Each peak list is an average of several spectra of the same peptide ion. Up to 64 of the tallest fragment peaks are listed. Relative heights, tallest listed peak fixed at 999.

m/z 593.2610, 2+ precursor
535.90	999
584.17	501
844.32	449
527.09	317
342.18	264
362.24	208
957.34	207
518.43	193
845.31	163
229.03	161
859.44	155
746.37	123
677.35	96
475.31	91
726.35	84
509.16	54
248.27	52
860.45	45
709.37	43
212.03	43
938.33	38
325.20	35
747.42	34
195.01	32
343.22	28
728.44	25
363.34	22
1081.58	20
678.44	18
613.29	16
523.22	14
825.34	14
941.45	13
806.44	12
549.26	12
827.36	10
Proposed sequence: NNIS[Phospho]SDINTK
Confidence in the match: probable
PTMs: phosphorylation on S4; Elemental formula: C44H77N14O22P; Calculated mass: 1184.5074 Da; Backbone bonds with an ion: 6 of 9; Residues whose order the peaks leave open: S5-D6, T9-K10
Labelled peaks:
212.03	b2-NH3
229.03	b2
248.27	y2
325.20	b3-NH3
342.18	b3
362.24	y3
363.34	y3 13C
475.31	y4
509.16	b4
584.17	precursor-H2O²⁺
613.29	b6-H3PO4
677.35	y6
678.44	y6 13C
726.35	b7-H3PO4
746.37	y7-H3PO4
747.42	y7-H3PO4 13C
827.36	y7-NH3
844.32	y7
845.31	y7 13C
859.44	y8-H3PO4
860.45	y8-H3PO4 13C
938.33	b8
941.45	b9-H3PO4
957.34	y8

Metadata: Sample source (organism): Plasmodium falciparum. Fragmentation mode: CID. MS2 resolution: low (0.5 m/z tolerance).